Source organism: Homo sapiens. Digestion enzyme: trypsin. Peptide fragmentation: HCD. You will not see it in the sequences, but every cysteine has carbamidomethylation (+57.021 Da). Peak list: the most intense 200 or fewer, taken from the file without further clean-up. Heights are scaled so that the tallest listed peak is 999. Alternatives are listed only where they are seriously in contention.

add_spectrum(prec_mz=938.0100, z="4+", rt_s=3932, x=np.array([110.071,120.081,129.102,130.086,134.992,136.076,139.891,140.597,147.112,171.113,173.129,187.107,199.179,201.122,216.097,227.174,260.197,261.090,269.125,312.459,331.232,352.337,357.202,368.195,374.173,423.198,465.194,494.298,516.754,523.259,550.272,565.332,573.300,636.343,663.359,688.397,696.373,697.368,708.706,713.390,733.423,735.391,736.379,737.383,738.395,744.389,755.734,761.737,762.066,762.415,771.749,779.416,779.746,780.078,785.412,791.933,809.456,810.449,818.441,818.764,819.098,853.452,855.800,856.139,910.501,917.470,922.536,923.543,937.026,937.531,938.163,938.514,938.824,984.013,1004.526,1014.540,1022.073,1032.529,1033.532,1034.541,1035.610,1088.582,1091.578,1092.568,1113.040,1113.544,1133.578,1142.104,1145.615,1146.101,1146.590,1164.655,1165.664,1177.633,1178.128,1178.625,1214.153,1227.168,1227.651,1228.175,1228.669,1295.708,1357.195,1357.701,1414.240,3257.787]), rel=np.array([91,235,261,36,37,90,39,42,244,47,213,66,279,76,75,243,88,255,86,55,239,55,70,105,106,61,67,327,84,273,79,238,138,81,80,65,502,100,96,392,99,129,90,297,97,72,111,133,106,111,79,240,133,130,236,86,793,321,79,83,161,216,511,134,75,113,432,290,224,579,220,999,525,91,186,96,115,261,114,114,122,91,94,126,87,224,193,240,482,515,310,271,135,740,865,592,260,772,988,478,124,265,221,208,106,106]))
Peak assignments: 120.081 is imm F, 129.102 is y1-H2O, 130.086 is y1-NH3, 136.076 is imm Y, 147.112 is y1, 171.113 is internal AV, 187.107 is internal SV, 199.179 is internal II-CO, 216.097 is internal NT, 227.174 is internal II, 260.197 is y2, 261.090 is internal ME, 331.232 is y3, 374.173 is internal MEL, 494.298 is y4, 516.754 is b9 2+, 565.332 is y5, 573.300 is b10 2+, 696.373 is y6, 733.423 is y13 2+, 735.391 is b13-H2O 2+, 744.389 is b13 2+, 761.737 is b20 3+, 762.066 is b20 3+ iso1, 785.412 is b21 3+, 791.933 is b14-H2O 2+, 809.456 is y7, 818.441 is b22 3+, 922.536 is y8, 923.543 is y8 iso1, 1032.529 is b9, 1033.532 is b9 iso1, 1034.541 is b18 2+, 1035.610 is y9, 1091.578 is b19 2+, 1133.578 is b20-NH3 2+, 1142.104 is b20 2+, 1145.615 is b10, 1164.655 is y10, 1165.664 is y10 iso1, 1177.633 is b21 2+, 1178.128 is b21 2+ iso1, 1178.625 is b21 2+ iso2, 1227.168 is b22 2+, 1295.708 is y11, 1357.195 is b24 2+, 1357.701 is b24 2+ iso1
What it could be: {"ESVRGQDIFIIQTIPRDVNTAVMELLIMAYALK picked at isotope +1": "90%"}
Modifications: none
Elemental formula: C168H279N43O49S2
Calculated monoisotopic mass: 3747.0103 Da
Share of listed intensity explained: 50%
Bond coverage: 18 of 32
Source protein: Phosphoribosyl pyrophosphate synthase-associated protein 1 (PRPSAP1, Q14558)
Taxon: Homo sapiens
Order taken from the database: E1-F9, I11-T13, I14-V18